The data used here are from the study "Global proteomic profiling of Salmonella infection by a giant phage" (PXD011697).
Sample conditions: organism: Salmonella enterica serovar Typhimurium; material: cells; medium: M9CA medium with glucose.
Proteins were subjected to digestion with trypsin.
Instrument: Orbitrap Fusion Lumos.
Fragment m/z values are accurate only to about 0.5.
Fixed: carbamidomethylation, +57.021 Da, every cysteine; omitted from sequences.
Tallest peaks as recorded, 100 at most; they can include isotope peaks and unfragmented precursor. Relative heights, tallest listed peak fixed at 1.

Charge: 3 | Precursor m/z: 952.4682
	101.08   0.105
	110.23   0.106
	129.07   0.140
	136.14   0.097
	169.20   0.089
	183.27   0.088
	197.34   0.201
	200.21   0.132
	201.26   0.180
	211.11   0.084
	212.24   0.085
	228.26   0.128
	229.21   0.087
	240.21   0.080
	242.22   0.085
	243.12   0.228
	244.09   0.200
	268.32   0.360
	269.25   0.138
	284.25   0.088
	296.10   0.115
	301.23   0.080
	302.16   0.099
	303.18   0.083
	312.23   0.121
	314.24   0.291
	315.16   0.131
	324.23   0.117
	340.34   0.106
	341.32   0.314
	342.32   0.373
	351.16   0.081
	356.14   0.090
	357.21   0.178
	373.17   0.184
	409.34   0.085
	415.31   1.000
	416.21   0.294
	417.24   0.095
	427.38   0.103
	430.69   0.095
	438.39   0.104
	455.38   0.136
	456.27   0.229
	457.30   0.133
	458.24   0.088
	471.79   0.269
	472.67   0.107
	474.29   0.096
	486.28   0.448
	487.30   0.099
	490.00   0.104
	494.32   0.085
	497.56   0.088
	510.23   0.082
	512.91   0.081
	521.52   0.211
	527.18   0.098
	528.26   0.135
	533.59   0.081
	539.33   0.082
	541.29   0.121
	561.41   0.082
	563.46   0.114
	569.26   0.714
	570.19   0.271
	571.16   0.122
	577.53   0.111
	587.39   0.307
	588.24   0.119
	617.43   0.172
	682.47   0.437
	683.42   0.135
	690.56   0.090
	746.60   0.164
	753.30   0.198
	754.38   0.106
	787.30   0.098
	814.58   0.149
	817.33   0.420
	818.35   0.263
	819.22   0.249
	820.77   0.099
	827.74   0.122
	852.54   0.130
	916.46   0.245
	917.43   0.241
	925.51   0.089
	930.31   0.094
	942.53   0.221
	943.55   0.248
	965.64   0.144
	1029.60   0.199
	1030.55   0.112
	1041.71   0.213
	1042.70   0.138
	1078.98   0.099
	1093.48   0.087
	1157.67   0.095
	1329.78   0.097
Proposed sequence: [Acetyl]-LGAMATINQVIDQETAQLVAEEM[Oxidation]GHK, leaning
Precursor neutral mass: 2854.383 Da
Fragment annotation: {"415.31": "b4", "569.26": "b6-H2O", "486.28": "b5", "682.47": "b7-H2O", "817.33": "y7", "341.32": "y3", "587.39": "b6", "416.21": "b4 13C", "570.19": "b6-H2O 13C", "818.35": "y7 13C", "916.46": "y8", "942.53": "b9", "1041.71": "b10", "1029.60": "y9", "617.43": "y5", "814.58": "b8 or b15 2+", "1042.70": "b10 13C", "683.42": "b7-H2O 13C", "588.24": "b6 13C", "324.23": "y3-NH3", "1030.55": "y9 13C", "110.23": "Imm-H", "487.30": "b5 13C", "1329.78": "y12", "1157.67": "y10", "690.56": "b13-H2O 2+", "925.51": "b9-NH3", "284.25": "y2 or b3"}